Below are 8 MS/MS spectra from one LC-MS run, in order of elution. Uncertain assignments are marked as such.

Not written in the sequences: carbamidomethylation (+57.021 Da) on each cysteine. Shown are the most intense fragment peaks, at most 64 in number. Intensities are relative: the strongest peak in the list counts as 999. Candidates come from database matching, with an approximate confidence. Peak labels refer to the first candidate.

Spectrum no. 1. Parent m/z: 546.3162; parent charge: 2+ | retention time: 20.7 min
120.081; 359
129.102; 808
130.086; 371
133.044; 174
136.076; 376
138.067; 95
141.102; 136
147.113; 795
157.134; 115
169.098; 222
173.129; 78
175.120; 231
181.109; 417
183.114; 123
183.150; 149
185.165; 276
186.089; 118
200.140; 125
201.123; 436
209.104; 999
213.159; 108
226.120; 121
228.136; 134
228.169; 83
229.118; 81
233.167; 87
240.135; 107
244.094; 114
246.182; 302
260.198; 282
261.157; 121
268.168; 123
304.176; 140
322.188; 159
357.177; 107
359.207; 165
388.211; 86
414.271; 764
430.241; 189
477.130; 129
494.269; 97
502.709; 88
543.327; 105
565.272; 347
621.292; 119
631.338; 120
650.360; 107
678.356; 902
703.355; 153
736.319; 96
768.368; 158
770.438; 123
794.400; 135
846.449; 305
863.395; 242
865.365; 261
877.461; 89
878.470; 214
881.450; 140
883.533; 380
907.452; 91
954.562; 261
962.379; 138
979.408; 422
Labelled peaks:
* 147.113 = y1+
* 246.182 = y2+
* 414.271 = y4+
* 770.438 = y7+
* 883.533 = y8+
* 954.562 = y9+
* 209.104 = b2+
* 322.188 = b3+
* 565.272 = b5+
* 678.356 = b6+
* 388.211 = b7++
* 846.449 = b8+
* 129.102 = y1-H2O+
* 130.086 = y1-NH3+
* 304.176 = b3-H2O+
* 181.109 = a2+
* 650.360 = a6+
* 141.102 = internal PA-CO
* 169.098 = internal PA
* 200.140 = internal NI-CO
* 228.136 = internal NI
* 244.094 = internal EN
* 268.168 = internal PAV
* 357.177 = internal IEN
Interpretation: HAIENIPAVK
Probability: 0.99
PTMs: none | Error: +4.0 ppm | Backbone bonds with an ion: 8 of 9 | Order not shown by the fragments: E4-N5

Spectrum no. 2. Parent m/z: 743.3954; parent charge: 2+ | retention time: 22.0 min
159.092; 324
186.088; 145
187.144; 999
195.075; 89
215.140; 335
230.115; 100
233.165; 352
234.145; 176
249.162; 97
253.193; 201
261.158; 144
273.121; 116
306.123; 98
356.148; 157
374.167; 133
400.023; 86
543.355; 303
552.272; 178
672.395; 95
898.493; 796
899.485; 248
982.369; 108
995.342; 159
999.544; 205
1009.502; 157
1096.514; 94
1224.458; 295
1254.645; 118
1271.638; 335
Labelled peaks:
* 234.145 = y2+
* 543.355 = y5+
* 672.395 = y6+
* 898.493 = y8+
* 999.544 = y9+
* 1271.638 = y12+
* 215.140 = b2+
* 1254.645 = y12-NH3+
* 187.144 = a2+
* 186.088 = internal GQ
* 230.115 = internal QT
* 273.121 = internal SGQ
* 356.148 = internal PEE
* 374.167 = internal SGQT
* 552.272 = internal PEEPV
Interpretation: TISGQTPEEPVISK
Probability: 0.90
PTMs: none | Error: +2.7 ppm | Backbone bonds with an ion: 6 of 13 | Order not shown by the fragments: T1-I2, S3-Q5, P7-E8, P10-I12, S13-K14

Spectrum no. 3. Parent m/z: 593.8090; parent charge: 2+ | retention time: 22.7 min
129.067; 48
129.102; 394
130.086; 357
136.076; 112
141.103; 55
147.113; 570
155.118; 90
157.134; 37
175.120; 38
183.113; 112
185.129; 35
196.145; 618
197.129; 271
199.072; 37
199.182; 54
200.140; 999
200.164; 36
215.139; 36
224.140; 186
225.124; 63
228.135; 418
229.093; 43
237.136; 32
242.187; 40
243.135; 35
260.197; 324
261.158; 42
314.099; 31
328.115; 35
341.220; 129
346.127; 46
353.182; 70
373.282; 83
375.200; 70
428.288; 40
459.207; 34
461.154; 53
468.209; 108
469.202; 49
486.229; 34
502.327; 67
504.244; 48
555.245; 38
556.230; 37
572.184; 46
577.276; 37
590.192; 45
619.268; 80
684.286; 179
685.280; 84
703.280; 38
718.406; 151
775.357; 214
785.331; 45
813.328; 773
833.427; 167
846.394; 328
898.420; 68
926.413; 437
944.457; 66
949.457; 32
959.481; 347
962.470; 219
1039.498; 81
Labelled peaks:
* 147.113 = y1+
* 261.158 = y2+
* 375.200 = y3+
* 504.244 = y4+
* 619.268 = y5+
* 775.357 = y7+
* 846.394 = y8+
* 959.481 = y9+
* 228.135 = b2+
* 341.220 = b3+
* 129.102 = y1-H2O+
* 130.086 = y1-NH3+
* 486.229 = y4-H2O+
* 200.140 = a2+
Interpretation: NILAGVDENNK
Probability: 0.99
PTMs: none | Error: +3.8 ppm | Backbone bonds with an ion: 8 of 10 | Order not shown by the fragments: N1-I2, G5-V6

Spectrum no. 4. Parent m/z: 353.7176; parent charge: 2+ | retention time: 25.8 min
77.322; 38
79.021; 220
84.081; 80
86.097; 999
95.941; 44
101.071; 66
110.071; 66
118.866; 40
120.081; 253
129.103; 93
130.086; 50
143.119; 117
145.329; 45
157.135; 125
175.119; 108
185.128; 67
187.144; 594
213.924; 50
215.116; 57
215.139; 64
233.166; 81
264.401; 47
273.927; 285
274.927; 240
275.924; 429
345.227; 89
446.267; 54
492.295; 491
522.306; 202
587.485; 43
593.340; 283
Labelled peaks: none made
Interpretation: unassigned

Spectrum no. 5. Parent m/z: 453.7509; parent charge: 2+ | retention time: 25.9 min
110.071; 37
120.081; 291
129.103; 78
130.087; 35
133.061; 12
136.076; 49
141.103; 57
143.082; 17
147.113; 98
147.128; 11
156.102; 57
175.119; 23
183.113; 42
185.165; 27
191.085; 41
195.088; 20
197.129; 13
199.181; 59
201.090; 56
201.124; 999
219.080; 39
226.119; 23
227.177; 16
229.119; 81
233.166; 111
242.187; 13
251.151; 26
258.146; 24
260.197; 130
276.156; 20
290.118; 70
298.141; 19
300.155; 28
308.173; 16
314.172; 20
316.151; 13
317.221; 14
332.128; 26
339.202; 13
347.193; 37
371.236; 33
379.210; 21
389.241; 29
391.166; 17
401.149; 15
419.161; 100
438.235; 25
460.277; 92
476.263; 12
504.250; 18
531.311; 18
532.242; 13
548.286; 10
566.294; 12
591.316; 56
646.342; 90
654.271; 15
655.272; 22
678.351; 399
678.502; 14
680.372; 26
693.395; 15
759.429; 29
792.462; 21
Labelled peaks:
* 147.113 = y1+
* 276.156 = y2+
* 347.193 = y3+
* 460.277 = y4+
* 531.311 = y5+
* 646.342 = y6+
* 759.429 = y7+
* 129.103 = y1-H2O+
* 130.087 = y1-NH3+
* 258.146 = y2-H2O+
* 233.166 = a2+
* 300.155 = internal LDA
* 314.172 = internal IAE
* 120.081 = imm. F
Interpretation: FLDAIAEK
Probability: 0.99
PTMs: none | Error: +1.6 ppm | Backbone bonds with an ion: 7 of 7 | Order not shown by the fragments: none

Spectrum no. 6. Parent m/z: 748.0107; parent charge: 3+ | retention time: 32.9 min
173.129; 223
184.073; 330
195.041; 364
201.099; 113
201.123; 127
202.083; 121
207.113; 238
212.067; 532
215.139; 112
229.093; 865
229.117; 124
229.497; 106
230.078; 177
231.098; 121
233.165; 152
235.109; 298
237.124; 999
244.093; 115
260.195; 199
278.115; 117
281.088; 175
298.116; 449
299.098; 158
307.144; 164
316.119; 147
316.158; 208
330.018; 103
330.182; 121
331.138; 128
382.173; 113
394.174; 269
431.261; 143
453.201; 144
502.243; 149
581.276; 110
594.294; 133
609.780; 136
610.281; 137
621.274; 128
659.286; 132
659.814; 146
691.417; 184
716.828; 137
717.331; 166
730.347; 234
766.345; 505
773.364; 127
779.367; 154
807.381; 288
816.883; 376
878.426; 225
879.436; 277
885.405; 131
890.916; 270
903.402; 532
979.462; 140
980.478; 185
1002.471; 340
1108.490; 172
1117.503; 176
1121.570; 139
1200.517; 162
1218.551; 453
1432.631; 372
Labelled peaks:
* 307.144 = y2+
* 394.174 = y3+
* 594.294 = y5+
* 766.345 = y7+
* 903.402 = y8+
* 1002.471 = y9+
* 1117.503 = y10+
* 1218.551 = y11+
* 609.780 = y11++
* 1432.631 = y13+
* 716.828 = y13++
* 773.364 = y14++
* 816.883 = y15++
* 229.093 = b2+
* 316.119 = b3+
* 885.405 = y8-H2O+
* 1200.517 = y11-H2O+
* 212.067 = b2-NH3+
* 298.116 = b3-H2O+
* 299.098 = b3-NH3+
* 1108.490 = b10-NH3+
* 201.099 = a2+
* 173.129 = internal SI-CO
* 184.073 = internal NS-H2O
* 201.123 = internal SI
* 202.083 = internal NS
* 207.113 = internal SF-CO
* 229.117 = internal ID
* 235.109 = internal SF
* 610.281 = y11++ iso1
* 717.331 = y13++ iso1
Interpretation: NNSFFSIDVTDVHGDSISCK
Probability: 0.99
PTMs: only the fixed ones | Error: +4.2 ppm | Backbone bonds with an ion: 13 of 19 | Order not shown by the fragments: D8-V9, G14-D15, S16-I17, C19-K20

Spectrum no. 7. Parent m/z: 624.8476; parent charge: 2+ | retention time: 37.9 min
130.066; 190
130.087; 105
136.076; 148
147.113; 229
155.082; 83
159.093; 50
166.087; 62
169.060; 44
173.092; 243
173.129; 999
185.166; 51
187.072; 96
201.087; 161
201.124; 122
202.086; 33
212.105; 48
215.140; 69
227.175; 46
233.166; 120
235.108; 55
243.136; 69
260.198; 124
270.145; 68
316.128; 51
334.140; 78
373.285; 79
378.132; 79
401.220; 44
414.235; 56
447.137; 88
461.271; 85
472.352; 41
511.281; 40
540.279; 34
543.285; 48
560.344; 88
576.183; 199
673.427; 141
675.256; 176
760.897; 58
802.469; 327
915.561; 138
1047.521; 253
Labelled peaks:
* 147.113 = y1+
* 260.198 = y2+
* 461.271 = y4+
* 560.344 = y5+
* 673.427 = y6+
* 802.469 = y7+
* 915.561 = y8+
* 187.072 = b2+
* 334.140 = b3+
* 130.087 = y1-NH3+
* 169.060 = b2-H2O+
* 316.128 = b3-H2O+
* 414.235 = internal LVNS
Interpretation: EGFIELVNSIK
Probability: 0.99
PTMs: none | Error: +3.6 ppm | Backbone bonds with an ion: 8 of 10 | Order not shown by the fragments: E1-G2, N8-S9

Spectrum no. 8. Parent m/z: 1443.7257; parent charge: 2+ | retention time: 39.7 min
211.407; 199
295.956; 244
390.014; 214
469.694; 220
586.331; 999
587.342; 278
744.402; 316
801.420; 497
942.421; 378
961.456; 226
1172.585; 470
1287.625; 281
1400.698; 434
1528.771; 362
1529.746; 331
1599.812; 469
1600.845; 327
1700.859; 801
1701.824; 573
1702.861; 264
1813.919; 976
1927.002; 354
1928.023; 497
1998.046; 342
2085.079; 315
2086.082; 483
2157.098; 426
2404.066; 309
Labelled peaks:
* 586.331 = y5+
* 744.402 = y7+
* 801.420 = y8+
* 1172.585 = y11+
* 1400.698 = y13+
* 1528.771 = y14+
* 1700.859 = y16+
* 1813.919 = y17+
* 1927.002 = y18+
* 1998.046 = y19+
* 2085.079 = y20+
* 1287.625 = b13+
* 1599.812 = b16+
* 942.421 = b10-H2O+
* 2086.082 = y20+ iso1
Interpretation: STQDEVAASAILTAQLDEELGGTPVQSR
Probability: 0.90
PTMs: none | Error: +4.0 ppm | Backbone bonds with an ion: 13 of 27 | Order not shown by the fragments: S1-A8, E18-L20, G22-T23, P24-R28

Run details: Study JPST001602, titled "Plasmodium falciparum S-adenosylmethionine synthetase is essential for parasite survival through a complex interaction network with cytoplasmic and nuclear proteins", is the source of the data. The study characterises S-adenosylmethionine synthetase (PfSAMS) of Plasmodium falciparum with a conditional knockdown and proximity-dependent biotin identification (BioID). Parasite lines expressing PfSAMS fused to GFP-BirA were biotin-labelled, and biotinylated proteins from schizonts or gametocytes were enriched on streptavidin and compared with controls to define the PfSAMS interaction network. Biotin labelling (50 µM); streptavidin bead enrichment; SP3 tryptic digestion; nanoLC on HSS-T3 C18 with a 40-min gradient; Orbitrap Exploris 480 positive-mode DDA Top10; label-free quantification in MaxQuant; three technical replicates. Experimental condition: organism: Plasmodium falciparum; strain: NF54; extract: streptavidin pull-down of biotinylated proteins; method: nanoLC-MS/MS Orbitrap Exploris 480 DDA positive mode. Proteins were subjected to digestion with trypsin. Fragmentation: HCD.